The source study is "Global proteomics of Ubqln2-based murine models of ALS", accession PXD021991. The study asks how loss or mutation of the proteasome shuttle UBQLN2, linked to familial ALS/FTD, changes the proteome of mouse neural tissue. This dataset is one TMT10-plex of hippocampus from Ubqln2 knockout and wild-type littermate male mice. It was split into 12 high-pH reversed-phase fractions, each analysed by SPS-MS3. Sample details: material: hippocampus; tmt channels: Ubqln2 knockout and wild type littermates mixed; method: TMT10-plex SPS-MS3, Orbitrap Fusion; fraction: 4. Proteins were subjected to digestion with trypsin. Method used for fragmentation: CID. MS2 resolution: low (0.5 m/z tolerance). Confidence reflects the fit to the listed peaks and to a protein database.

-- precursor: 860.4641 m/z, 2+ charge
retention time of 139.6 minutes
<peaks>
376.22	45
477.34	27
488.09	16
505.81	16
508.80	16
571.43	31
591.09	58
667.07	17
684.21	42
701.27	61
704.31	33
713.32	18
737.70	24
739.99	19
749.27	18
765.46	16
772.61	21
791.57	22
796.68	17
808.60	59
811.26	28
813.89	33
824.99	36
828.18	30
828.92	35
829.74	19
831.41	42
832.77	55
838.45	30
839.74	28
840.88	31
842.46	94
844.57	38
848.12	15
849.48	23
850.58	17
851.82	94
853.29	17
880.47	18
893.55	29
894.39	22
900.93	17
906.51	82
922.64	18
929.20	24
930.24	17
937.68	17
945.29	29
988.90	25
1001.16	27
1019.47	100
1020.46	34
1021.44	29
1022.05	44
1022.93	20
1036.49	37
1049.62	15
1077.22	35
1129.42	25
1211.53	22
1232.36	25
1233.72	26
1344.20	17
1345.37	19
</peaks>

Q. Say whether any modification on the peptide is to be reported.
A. Yes, namely a TMT 6/10/11-plex tag on K13.

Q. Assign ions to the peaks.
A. 376.22 y1, 477.34 y2, 591.09 y3, 704.31 y4, 791.57 y5, 906.51 y6, 1019.47 y7, 488.09 b4, 701.27 b6, 929.20 b8, 1129.42 b10, 930.24 b8 iso1, 1020.46 y7 iso1

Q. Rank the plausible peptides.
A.
1. NMELNVLDSLNTK[TMT6plex] | confident